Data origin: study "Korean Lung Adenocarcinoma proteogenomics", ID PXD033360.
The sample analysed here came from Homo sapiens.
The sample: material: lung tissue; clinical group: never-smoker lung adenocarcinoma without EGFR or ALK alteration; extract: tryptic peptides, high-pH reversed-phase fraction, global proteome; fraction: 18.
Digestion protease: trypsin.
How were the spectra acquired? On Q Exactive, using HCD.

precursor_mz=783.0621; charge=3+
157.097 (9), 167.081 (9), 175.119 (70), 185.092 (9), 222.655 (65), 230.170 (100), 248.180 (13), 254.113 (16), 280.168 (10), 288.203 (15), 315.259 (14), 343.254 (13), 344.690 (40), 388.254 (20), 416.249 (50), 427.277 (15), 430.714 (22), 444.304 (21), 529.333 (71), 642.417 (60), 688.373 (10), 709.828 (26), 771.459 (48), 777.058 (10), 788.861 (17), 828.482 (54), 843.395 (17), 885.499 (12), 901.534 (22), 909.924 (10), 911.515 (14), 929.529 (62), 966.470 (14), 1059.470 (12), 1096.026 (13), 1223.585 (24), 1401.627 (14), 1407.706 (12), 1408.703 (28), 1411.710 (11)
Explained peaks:
ion	m/z
y1	175.119
y3	444.304
y3 2+	222.655
y4 2+	280.168
y5	688.373
y5 2+	344.690
y7 2+	430.714
y13 2+	709.828
y15 2+	788.861
y17 2+	909.924
y18 2+	966.470
b1	416.249
b2	529.333
b3	642.417
b4	771.459
b5	828.482
b6	929.529
y3-NH3	427.277
y7-NH3	843.395
y9-NH3	1059.470
y13-NH3	1401.627
b6-H2O	911.515
a1	388.254
a6	901.534
prec-H2O 3+	777.058
int(PS-CO)	157.097
int(PS-H2O)	167.081
int(PS)	185.092
tag ion	230.170
Candidate peptides:
#1 [+229.1629]-WLLEGTPSSASEGDEDLRR	99%
Mods: a TMT 6/10/11-plex tag on the N-terminus | Calculated monoisotopic mass: 2346.1655 Da | Mass error: -0.4 ppm | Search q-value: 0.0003 | Species: Homo sapiens | Order taken from the database: P7-E12, G13-D14, L17-R18